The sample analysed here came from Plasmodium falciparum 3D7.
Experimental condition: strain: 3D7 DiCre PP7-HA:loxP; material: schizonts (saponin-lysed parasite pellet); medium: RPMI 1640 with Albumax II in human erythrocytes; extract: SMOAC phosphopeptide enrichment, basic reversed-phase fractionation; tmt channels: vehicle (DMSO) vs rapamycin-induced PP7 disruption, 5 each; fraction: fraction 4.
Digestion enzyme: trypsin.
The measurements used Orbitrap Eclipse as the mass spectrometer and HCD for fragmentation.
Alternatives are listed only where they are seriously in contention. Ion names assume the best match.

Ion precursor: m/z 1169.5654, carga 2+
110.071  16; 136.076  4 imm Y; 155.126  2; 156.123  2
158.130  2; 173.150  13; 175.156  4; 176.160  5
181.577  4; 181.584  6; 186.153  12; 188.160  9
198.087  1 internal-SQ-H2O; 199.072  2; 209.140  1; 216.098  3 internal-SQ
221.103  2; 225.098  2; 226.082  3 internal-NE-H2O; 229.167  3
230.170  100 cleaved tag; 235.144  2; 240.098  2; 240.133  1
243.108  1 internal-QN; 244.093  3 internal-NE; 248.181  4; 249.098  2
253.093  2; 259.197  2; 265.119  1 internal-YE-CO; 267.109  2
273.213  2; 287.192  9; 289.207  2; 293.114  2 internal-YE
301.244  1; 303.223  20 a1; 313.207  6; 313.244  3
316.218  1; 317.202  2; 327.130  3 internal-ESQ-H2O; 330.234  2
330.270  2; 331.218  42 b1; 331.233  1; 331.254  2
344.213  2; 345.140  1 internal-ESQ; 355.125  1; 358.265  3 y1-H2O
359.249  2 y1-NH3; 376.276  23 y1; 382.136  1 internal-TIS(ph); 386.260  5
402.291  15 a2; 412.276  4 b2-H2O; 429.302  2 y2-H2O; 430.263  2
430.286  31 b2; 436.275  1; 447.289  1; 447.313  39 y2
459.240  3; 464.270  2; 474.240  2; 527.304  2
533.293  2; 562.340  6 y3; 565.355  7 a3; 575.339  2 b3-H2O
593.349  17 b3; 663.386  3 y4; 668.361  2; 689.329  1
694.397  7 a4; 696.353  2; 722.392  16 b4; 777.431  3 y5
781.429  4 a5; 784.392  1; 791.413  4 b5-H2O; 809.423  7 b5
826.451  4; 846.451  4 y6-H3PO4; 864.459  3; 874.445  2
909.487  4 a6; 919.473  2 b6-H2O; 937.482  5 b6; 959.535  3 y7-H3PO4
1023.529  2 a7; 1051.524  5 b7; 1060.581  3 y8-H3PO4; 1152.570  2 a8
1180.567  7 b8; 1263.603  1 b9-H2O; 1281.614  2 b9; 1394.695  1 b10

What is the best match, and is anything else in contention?
(tmt)-TVYESQNETIS(ph)NTDAK(tmt)
Match confidence: high
Close rivals: n/a